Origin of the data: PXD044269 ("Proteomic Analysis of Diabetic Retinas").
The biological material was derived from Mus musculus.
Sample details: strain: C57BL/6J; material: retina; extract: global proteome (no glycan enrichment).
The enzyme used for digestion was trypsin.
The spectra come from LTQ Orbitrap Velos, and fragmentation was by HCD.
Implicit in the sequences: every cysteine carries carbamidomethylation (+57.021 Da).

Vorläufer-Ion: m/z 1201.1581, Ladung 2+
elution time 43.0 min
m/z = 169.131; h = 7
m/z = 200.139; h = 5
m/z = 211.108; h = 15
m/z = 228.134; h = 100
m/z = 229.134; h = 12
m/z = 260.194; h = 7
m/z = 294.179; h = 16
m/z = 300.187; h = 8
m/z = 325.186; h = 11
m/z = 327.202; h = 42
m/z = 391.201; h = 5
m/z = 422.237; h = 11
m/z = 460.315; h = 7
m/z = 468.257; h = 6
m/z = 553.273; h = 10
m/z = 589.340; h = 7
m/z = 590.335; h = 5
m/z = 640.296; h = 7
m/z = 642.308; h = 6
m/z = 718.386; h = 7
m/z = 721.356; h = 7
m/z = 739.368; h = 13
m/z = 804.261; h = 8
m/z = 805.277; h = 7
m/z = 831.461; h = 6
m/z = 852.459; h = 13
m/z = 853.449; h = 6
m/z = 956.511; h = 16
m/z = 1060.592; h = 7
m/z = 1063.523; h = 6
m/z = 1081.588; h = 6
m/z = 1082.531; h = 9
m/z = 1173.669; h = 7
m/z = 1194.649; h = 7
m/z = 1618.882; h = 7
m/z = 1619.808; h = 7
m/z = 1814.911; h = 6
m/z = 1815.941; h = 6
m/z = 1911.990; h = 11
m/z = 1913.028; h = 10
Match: VQVYPPVGAMSVLTQLQ(+0.98)ESLLK, 60% or VQVYPPVGAMSVLTQ(+0.98)LQESLLK, 5% or something else, 35%
Fragment annotation (top candidate):
- y2, 260.194
- y4, 460.315
- y6, 718.386
- y9, 1060.592
- y10, 1173.669
- y15, 1618.882
- y18^2+, 956.511
- b2, 228.134
- b3, 327.202
- b2-NH3, 211.108
- a2, 200.139
- int PPV, 294.179
- int PVGA, 325.186
- int PPVGA, 422.237